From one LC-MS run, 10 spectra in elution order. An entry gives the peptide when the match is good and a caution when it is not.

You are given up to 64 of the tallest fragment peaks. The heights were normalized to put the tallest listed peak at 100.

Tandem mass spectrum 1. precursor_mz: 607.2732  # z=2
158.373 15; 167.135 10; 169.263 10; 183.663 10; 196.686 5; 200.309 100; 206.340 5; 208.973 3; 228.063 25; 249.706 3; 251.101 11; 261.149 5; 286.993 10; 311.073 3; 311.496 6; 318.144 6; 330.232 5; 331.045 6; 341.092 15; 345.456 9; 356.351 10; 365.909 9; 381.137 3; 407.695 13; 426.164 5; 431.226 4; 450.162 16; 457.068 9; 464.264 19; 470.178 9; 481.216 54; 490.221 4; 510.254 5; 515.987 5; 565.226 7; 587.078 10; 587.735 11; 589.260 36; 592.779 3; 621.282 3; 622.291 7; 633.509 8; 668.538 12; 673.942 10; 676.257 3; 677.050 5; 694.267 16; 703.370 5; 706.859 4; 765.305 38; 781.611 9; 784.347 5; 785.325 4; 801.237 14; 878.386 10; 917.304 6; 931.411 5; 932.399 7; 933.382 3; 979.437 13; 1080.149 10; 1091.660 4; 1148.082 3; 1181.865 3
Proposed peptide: FSTLAEC[+58.0055]EQK
Match confidence: 0.90
Ions assigned:
318.144	b3-H2O
431.226	b4-H2O
481.216	y8-H2O++
490.221	y8++
565.226	y4
676.257	y5-H2O
694.267	y5
765.305	y6
878.386	y7
979.437	y8

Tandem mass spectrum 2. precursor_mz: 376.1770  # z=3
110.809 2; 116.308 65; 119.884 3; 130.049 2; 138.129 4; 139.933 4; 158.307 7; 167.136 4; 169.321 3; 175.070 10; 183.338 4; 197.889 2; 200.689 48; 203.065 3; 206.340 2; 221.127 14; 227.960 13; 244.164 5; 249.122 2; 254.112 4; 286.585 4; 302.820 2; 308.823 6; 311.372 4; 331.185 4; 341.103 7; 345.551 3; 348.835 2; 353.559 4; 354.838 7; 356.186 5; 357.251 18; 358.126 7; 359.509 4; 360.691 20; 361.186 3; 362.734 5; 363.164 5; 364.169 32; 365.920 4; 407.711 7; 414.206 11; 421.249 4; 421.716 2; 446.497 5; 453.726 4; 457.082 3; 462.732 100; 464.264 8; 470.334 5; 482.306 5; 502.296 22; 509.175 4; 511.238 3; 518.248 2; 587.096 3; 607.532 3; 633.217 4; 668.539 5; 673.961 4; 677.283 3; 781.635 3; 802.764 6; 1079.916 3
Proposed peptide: DSPC[+58.0055]HTALPK
Match confidence: 0.80
Ions assigned:
175.070	a2
203.065	b2
244.164	y2
308.823	y8+++
357.251	y3
414.206	y7++
453.726	y8-H2O++
462.732	y8++

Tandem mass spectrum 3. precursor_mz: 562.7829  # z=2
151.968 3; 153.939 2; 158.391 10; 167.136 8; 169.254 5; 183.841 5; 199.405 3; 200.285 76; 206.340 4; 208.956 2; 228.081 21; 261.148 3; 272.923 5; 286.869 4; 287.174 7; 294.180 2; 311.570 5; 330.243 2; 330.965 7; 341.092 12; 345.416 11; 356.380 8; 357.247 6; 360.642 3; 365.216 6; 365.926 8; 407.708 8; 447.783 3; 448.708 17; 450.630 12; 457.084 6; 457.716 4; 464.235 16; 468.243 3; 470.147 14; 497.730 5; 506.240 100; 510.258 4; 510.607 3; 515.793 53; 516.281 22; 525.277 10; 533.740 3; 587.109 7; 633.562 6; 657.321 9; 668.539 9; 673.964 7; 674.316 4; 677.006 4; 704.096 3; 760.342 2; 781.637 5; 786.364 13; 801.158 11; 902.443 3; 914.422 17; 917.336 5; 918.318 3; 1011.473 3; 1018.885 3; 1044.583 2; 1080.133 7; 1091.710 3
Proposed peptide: LPQEYEAFK
Match confidence: 0.99
Chemical formula: C53H77N11O16; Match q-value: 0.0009
Ions assigned:
294.180	y2
365.216	y3
448.708	y7-H2O++
457.716	y7++
468.243	b4
497.730	y8-NH3++
506.240	y8++
657.321	y5
760.342	b6
786.364	y6
914.422	y7
1011.473	y8

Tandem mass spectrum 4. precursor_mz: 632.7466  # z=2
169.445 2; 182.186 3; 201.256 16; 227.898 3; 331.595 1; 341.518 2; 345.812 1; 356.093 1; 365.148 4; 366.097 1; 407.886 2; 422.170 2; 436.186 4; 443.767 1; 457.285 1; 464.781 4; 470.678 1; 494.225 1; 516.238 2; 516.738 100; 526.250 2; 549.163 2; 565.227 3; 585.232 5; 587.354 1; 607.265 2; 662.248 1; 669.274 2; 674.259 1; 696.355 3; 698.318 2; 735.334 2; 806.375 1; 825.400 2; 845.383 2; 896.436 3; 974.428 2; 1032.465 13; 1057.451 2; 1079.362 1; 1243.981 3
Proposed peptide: C[+58.0055]EEFIYGGC[+58.0055]K
Match confidence: 0.90
Ions assigned:
365.148	y3
422.170	y4
549.163	b4-H2O
585.232	y5
662.248	b5-H2O
698.318	y6
845.383	y7
974.428	y8

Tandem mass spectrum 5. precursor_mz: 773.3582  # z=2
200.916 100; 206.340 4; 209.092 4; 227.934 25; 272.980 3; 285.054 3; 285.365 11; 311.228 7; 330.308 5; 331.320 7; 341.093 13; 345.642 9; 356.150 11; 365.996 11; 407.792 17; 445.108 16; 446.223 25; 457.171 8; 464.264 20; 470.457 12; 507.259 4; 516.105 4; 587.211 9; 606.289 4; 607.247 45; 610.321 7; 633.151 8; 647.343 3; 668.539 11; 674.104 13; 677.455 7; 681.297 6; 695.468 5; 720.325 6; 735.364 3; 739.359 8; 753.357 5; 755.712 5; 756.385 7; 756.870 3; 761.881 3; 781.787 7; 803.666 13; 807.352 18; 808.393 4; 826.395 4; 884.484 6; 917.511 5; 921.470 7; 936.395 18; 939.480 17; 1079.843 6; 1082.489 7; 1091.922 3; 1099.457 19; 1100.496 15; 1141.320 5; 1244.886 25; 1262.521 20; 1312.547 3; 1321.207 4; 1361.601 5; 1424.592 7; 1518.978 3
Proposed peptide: IAVYYESLC[+58.0055]PDSK
Match confidence: 0.90
Ions assigned:
446.223	y4
610.321	b5
681.297	y11++
720.325	y6
739.359	b6
807.352	y7
808.393	b7-H2O
826.395	b7
921.470	b8-H2O
936.395	y8
939.480	b8
1082.489	b9-H2O
1099.457	y9
1100.496	b9
1262.521	y10

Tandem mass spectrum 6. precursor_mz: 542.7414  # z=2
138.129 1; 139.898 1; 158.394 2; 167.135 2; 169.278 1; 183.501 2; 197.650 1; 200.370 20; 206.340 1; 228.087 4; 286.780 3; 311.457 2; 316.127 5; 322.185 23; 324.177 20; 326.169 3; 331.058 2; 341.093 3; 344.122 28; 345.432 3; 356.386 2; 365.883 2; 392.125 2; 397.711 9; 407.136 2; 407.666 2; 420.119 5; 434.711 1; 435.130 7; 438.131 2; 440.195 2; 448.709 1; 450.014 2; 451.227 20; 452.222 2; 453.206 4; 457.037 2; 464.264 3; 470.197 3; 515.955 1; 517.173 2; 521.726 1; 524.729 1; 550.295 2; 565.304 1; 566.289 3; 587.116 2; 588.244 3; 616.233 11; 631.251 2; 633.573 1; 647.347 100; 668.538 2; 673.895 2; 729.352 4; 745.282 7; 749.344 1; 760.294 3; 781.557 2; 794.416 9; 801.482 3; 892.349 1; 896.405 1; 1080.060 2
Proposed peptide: EC[+58.0055]FPVEFR
Match confidence: 0.90
Ions assigned:
322.185	y2
324.177	y5++
326.169	internal-PVE
397.711	y6++
420.119	b3-H2O
438.131	b3
451.227	y3
517.173	b4-H2O
550.295	y4
616.233	b5-H2O
647.347	y5
745.282	b6-H2O
794.416	y6
892.349	b7-H2O

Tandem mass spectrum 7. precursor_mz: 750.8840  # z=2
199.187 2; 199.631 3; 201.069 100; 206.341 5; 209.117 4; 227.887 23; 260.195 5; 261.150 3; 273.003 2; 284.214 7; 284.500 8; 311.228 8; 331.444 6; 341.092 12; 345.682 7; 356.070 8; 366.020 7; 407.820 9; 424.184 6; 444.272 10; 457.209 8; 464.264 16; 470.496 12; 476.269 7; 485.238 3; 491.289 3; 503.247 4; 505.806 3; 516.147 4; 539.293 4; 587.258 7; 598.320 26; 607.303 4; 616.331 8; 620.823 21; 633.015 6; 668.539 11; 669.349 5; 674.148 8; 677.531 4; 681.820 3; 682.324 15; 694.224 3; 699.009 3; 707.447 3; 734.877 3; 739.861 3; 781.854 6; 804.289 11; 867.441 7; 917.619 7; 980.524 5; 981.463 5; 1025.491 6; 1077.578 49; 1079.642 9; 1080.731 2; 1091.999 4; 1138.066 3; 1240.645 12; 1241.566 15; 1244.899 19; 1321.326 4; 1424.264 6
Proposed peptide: YPYPILYDTDLK
Match confidence: 0.99
Chemical formula: C73H105N13O21; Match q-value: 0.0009
Ions assigned:
260.195	y2
424.184	b3
476.269	y4
539.293	y9++
620.823	y10++
669.349	y11++
867.441	y7
980.524	y8
1025.491	b8
1077.578	y9
1240.645	y10
1241.566	b10

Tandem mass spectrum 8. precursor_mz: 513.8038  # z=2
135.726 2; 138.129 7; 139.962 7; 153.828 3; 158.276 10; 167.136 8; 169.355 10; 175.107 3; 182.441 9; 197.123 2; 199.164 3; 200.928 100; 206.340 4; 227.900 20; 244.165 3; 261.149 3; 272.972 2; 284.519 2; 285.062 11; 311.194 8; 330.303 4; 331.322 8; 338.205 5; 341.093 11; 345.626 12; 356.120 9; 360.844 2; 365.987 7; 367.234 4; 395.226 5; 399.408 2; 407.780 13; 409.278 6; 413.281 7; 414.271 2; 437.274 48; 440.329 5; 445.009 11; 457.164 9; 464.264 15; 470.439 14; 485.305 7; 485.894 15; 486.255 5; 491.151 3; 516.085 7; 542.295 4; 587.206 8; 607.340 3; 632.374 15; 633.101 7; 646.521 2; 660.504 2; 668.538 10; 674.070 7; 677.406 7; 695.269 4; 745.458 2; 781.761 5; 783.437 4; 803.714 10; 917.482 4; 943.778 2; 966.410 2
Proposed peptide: (pyro)-QAVIFAGLPK
Match confidence: 0.90
Chemical formula: C50H79N11O12; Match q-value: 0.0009
Ions assigned:
244.165	y2
367.234	a4
395.226	b4
414.271	y4
485.305	y5
542.295	b5
632.374	y6
745.458	y7
783.437	b8

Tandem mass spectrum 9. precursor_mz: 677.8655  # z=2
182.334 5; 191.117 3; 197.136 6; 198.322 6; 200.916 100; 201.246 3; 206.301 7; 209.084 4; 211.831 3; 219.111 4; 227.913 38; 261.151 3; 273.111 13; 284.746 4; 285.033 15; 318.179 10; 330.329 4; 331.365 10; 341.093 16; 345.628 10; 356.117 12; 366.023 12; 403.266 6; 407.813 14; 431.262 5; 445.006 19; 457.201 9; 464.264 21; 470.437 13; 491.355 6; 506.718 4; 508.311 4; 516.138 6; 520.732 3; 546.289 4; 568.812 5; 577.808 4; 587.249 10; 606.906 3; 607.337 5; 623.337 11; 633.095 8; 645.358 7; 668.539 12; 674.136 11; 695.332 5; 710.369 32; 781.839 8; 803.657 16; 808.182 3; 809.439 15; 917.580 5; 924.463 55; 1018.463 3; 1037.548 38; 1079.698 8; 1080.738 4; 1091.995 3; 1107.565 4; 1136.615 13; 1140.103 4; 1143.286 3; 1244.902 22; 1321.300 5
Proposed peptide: FAVIDVSDFLTK
Match confidence: 0.99
Chemical formula: C64H99N13O19; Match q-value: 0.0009
Ions assigned:
191.117	a2
219.111	b2
318.179	b3
403.266	a4
431.262	b4
508.311	y4
546.289	b5
568.812	y10++
623.337	y5
645.358	b6
710.369	y6
809.439	y7
924.463	y8
1037.548	y9
1107.565	b10
1136.615	y10

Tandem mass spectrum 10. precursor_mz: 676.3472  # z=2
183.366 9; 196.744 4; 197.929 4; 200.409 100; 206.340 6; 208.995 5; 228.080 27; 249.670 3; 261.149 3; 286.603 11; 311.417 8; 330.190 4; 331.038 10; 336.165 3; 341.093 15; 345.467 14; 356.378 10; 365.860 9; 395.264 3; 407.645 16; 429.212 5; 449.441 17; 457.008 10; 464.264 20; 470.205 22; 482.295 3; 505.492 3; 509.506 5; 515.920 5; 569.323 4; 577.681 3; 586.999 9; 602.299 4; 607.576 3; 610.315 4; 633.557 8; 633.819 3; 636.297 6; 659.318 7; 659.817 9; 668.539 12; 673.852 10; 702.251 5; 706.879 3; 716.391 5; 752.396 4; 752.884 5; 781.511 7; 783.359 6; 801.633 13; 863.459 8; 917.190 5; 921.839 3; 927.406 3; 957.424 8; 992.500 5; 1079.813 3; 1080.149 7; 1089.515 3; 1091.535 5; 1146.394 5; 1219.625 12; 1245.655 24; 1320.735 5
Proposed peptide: ILPASSFFENLN
Match confidence: 0.90
Chemical formula: C63H94N14O19; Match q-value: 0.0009
Ions assigned:
395.264	b4
482.295	b5
569.323	b6
636.297	y5
716.391	b7
783.359	y6
863.459	b8
957.424	y8
992.500	b9
1089.515	b10-NH3
1219.625	b11

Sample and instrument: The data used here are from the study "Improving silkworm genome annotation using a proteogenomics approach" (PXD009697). Sample from Bombyx mori. Proteins extracted, separated by SDS-PAGE, in-gel digested; peptides analysed by shotgun nanoflow LC-MS/MS on an Ettan MDLC system coupled to an LTQ-Orbitrap. Proteins were cut into peptides with trypsin. Acquisition was done on LTQ Orbitrap.